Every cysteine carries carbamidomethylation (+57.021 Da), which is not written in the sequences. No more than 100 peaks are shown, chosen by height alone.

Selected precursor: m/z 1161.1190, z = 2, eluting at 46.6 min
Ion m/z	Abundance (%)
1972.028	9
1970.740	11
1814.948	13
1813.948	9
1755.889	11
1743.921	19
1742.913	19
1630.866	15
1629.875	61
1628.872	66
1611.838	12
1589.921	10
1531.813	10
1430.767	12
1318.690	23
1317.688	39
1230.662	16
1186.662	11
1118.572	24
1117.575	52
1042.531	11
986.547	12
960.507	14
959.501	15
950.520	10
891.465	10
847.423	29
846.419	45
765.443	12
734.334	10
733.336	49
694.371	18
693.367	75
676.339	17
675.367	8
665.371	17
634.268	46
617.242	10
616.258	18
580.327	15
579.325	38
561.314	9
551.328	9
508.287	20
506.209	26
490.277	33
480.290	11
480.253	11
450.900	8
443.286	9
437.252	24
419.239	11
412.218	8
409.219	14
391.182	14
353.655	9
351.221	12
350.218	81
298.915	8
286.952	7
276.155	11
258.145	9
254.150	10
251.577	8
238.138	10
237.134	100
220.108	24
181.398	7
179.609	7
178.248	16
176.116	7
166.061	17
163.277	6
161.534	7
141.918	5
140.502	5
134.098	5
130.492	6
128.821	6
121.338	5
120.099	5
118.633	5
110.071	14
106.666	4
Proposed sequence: VHLSAANPTLSLGTILVQDDEK (99%)
PTMs: none
Precursor mass error: -1.7 ppm
Bonds covered: 18 of 21
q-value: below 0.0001
Measured neutral mass: 2320.223 Da
Fragment assignments: 110.071 is H immonium, 237.134 is b2, 238.138 is b2 M+1, 258.145 is y2-H2O, 276.155 is y2, 350.218 is b3, 351.221 is b3 M+1, 391.182 is y3, 409.219 is int HLSA, 419.239 is b4-H2O, 437.252 is b4, 480.290 is a5, 490.277 is b5-H2O, 506.209 is y4, 508.287 is b5, 551.328 is a6, 561.314 is b6-H2O, 579.325 is b6, 580.327 is b6 M+1, 616.258 is y5-H2O, 617.242 is y5-NH3, 634.268 is y5, 665.371 is a7, 676.339 is b7-NH3, 693.367 is b7, 694.371 is b7 M+1, 733.336 is y6, 734.334 is y6 M+1, 846.419 is y7, 847.423 is y7 M+1, 891.465 is b9, 959.501 is y8, 960.507 is y8 M+1, 986.547 is b10-H2O, 1117.575 is y10, 1118.572 is y10 M+1, 1186.662 is b12-H2O, 1230.662 is y11, 1317.688 is y12, 1318.690 is y12 M+1, 1430.767 is y13, 1531.813 is y14, 1611.838 is y15-NH3, 1628.872 is y15, 1629.875 is y15 M+1, 1630.866 is y15 M+2, 1742.913 is y16, 1743.921 is y16 M+1, 1813.948 is y17, 1814.948 is y17 M+1, 1972.028 is y19

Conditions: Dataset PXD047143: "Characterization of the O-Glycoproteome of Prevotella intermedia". The sample was sourced from Prevotella intermedia ATCC 25611 = DSM 20706. The peptides result from digestion with trypsin. Instrument used: Orbitrap Fusion Lumos.